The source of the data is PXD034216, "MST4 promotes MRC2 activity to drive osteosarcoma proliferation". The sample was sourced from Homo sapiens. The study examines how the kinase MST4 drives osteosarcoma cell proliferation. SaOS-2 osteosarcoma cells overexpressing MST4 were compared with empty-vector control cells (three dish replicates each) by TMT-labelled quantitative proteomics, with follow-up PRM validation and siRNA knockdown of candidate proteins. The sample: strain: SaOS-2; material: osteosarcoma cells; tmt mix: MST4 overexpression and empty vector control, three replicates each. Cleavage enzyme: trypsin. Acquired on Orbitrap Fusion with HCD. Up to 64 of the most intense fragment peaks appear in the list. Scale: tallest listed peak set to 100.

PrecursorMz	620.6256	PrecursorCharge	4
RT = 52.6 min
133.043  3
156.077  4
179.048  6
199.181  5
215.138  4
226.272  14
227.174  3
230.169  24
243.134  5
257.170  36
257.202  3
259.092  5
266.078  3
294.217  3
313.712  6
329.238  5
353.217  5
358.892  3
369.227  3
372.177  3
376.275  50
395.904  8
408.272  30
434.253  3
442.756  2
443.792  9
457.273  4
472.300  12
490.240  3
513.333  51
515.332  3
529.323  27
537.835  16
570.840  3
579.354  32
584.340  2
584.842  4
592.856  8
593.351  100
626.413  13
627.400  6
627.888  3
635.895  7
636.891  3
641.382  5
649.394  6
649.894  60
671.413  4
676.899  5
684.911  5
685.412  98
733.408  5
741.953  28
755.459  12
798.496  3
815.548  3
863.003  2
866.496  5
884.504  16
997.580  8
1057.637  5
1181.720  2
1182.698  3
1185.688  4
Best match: [+229.1629]-K[+229.1629]LDAGNQLALIEELHK[+229.1629]
Estimated probability: 99%
Close rivals: nothing close
Chemical formula: C103[13C]12H194N25[15N]3O31 | Calculated monoisotopic mass: 2478.4778 Da | Backbone bonds with an ion: 14 of 15 | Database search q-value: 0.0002 | Order not shown by the fragments: L2-D3
Ion assignments:
m/z 376.275: y1
m/z 513.333: y2
m/z 257.170: y2^2
m/z 626.413: y3
m/z 313.712: y3^2
m/z 755.459: y4
m/z 884.504: y5
m/z 442.756: y5^2
m/z 997.580: y6
m/z 294.217: b1^2
m/z 408.272: b3^2
m/z 443.792: b4^2
m/z 472.300: b5^2
m/z 1057.637: b6
m/z 529.323: b6^2
m/z 1185.688: b7
m/z 593.351: b7^2
m/z 649.894: b8^2
m/z 685.412: b9^2
m/z 741.953: b10^2
m/z 798.496: b11^2
m/z 369.227: y4-H2O^2
m/z 866.496: y5-H2O
m/z 584.340: b7-H2O^2
m/z 584.842: b7-NH3^2
m/z 641.382: b8-NH3^2
m/z 676.899: b9-NH3^2
m/z 199.181: int LI-CO
m/z 215.138: int IE-CO
m/z 227.174: int LI
m/z 243.134: int IE
m/z 259.092: int EE
m/z 372.177: int IEE
m/z 230.169: tag ion